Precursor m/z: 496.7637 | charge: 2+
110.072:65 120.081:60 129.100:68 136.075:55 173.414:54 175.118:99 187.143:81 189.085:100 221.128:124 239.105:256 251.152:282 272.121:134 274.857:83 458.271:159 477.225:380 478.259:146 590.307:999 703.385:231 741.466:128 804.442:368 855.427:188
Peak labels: y5 590.307, y4 477.225, y7 804.442, y6 703.385, b3-H2O 272.121, b2 189.085, y1 175.118
Proposed peptide: TSTILAC[Carbamidomethyl]AR (very high, 99%)
Modified residues: carbamidomethylation on C7
Elemental formula: C40H73N13O14S
Error: +0.8 ppm
Bond coverage: 5 of 8
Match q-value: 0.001
Protein: Activator 1 subunit 5 (RfC3, Q9VKW3)
Position in protein: 58-66
Organism: Drosophila melanogaster

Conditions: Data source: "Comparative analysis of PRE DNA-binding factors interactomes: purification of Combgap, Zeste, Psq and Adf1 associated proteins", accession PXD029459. Taxon: Drosophila melanogaster. Recorded for this sample: strain: S2 cells; material: nuclear extract; extract: immunoprecipitation eluate. The peptides result from digestion with trypsin. The instrument was Orbitrap Fusion Lumos.